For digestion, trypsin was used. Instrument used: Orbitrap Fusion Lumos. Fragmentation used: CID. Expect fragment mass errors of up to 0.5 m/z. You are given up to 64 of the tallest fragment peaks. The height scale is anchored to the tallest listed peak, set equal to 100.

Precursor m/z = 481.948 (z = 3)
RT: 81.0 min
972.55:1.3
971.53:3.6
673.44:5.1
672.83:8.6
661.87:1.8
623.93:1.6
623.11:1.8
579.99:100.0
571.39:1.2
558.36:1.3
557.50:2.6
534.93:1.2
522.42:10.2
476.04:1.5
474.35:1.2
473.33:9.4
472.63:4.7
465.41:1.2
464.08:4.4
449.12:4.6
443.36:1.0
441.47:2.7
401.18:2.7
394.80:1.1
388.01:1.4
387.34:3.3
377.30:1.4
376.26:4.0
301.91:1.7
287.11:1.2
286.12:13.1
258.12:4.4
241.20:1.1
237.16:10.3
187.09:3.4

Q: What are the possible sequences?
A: VWDVRPFAPK[+229.1629] (confidence 0.99)

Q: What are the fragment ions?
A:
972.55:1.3 b8 M+1
971.53:3.6 b8
673.44:5.1 unassigned
672.83:8.6 y9²⁺
661.87:1.8 unassigned
623.93:1.6 unassigned
623.11:1.8 unassigned
579.99:100.0 y8²⁺
571.39:1.2 unassigned
558.36:1.3 unassigned
557.50:2.6 unassigned
534.93:1.2 unassigned
522.42:10.2 y7²⁺
476.04:1.5 unassigned
474.35:1.2 y2 M+1
473.33:9.4 y2
472.63:4.7 y6²⁺
465.41:1.2 unassigned
464.08:4.4 unassigned
449.12:4.6 y9³⁺
443.36:1.0 unassigned
441.47:2.7 unassigned
401.18:2.7 b3
394.80:1.1 unassigned
388.01:1.4 unassigned
387.34:3.3 unassigned
377.30:1.4 y1 M+1
376.26:4.0 y1
301.91:1.7 unassigned
287.11:1.2 unassigned
286.12:13.1 b2
258.12:4.4 a2
241.20:1.1 unassigned
237.16:10.3 y2²⁺
187.09:3.4 unassigned

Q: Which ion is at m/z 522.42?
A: The ion observed at m/z 522.42 is y7²⁺. It represents the last 7 residues (VRPFAPK), charge 2+.